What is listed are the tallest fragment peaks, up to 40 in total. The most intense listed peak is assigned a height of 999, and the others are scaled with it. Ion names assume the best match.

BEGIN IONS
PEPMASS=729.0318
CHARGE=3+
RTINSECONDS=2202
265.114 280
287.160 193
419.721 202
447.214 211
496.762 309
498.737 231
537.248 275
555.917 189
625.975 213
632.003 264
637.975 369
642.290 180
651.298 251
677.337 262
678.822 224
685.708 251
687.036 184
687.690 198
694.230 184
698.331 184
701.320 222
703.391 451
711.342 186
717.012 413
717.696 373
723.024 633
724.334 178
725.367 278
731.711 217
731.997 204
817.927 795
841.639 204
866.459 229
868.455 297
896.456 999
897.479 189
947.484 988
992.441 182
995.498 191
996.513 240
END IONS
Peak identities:
mz,ion
703.391,y(7)
866.459,y(8) +Y
995.498,y(9) +E
896.456,y(17)^2
537.248,b(10)-H2O^2
651.298,b(12)-H2O^2
265.114,a(2)
723.024,precursor-H2O^3
Proposed peptide: EYTGTGKPQEVEYDALVGTK
How sure: 60%

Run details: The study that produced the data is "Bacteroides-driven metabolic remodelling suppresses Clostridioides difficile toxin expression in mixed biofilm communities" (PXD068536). The sample derives from Phocaeicola dorei CL02T00C15. Experimental condition: strain: CL02T00C15; medium: SAB+ broth. The proteins were cleaved with trypsin. Analysis was carried out on timsTOF Pro.